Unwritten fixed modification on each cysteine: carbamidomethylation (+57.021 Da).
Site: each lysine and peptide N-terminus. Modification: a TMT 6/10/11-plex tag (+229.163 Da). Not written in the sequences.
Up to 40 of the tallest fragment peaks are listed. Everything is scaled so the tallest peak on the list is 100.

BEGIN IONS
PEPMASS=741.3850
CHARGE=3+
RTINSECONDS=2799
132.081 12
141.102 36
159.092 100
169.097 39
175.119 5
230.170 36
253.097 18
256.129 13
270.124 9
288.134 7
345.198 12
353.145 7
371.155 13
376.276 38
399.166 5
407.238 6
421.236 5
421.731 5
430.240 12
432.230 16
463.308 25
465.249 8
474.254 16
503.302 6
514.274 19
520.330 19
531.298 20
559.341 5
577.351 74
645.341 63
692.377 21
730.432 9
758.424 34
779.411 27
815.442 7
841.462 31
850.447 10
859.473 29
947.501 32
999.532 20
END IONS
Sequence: DSVNLTWTEPASDGGSK
Confidence in the match: 99%
Could also be: -
Mods: only the fixed ones; Error: +2.8 ppm; Intensity explained: 86%; Cleavages seen: 14 of 16; From protein: Titin (Ttn, A2ASS6); Location: 32925-32941; Taxon: Mus musculus
Assigned peaks:
159.092: imm W
577.351: y4+
645.341: b4+
169.097: PA internal
376.276: y1+
230.170: tag ion
141.102: PA-CO internal
758.424: b5+
947.501: y8+
841.462: b6-H2O+
859.473: b6+
779.411: y6+
463.308: y2+
692.377: y5+
531.298: b3+
520.330: y3+
432.230: b2+
474.254: y8++
371.155: PASD internal
256.129: PAS internal
345.198: b1+
850.447: y7+
730.432: a5+
270.124: TW-H2O internal
465.249: y8-H2O++
288.134: TW internal
503.302: a3+
559.341: y4-H2O+

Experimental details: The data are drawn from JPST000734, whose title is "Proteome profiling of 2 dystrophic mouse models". The biological source of the sample is Mus musculus. Recorded for this sample: strain: C57BL/6 background; material: tibialis anterior muscle; health: mixed: healthy and Duchenne muscular dystrophy models; time: 80 weeks of age; multiplexed genotypes: wild type, mdx, mdx52 (3 mice each); fraction: IEF fraction 12. Peptides were produced with trypsin as the protease. Acquired on Q Exactive with HCD.